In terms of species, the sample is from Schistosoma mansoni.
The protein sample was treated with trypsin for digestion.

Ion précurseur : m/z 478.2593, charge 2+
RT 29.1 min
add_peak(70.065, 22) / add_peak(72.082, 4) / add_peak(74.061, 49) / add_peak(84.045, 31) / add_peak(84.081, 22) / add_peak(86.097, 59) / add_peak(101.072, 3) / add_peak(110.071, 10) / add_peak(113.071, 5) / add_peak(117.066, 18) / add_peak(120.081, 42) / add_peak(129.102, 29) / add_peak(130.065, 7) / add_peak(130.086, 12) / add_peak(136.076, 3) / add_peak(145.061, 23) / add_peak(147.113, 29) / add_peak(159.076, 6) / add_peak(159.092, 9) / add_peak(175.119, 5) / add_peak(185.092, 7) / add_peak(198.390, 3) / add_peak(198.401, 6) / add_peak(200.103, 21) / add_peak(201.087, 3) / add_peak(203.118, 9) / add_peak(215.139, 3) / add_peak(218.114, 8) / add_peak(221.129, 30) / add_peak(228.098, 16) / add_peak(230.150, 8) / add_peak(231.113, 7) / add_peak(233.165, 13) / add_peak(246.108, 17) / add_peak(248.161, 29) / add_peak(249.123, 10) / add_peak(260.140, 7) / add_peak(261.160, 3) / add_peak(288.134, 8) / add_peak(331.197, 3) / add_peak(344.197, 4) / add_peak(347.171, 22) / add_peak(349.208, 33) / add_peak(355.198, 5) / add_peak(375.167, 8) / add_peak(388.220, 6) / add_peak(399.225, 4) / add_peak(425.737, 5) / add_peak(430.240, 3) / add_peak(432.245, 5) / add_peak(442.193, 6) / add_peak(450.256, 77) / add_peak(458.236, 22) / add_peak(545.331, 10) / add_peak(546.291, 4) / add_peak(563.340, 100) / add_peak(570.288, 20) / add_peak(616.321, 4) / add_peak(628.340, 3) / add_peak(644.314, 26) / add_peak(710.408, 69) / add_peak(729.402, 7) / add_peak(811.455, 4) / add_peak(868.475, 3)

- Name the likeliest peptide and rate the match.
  {"SGTFITTTK": "99%"}

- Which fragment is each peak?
  147.113: y1, 248.161: y2, 349.208: y3, 450.256: y4, 563.340: y5, 710.408: y6, 811.455: y7, 868.475: y8, 145.061: b2, 246.108: b3, 129.102: y1-H2O, 130.086: y1-NH3, 230.150: y2-H2O, 331.197: y3-H2O, 432.245: y4-H2O, 545.331: y5-H2O, 425.737: y8-H2O^2, 228.098: b3-H2O, 375.167: b4-H2O, 117.066: a2, 218.114: a3, 159.076: int GT, 215.139: int IT, 221.129: int TF-CO, 231.113: int TF-H2O, 233.165: int FI-CO, 249.123: int TF, 261.160: int FI, 74.061: T immonium, 84.081: K-NH3 immonium, 86.097: L/I immonium, 120.081: F immonium

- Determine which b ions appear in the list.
  b2 and b3.

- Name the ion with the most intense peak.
  What appears at m/z 563.340 is y5, namely the last 5 residues (ITTTK), charge 1+.

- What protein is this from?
  PDZ domain-containing protein (A0A3Q0KR42), residues 469 to 477 (not unique: other genes encoding it, 2).

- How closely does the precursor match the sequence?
  The calculated value is m/z 478.2584, and the resulting error is +1.9 ppm.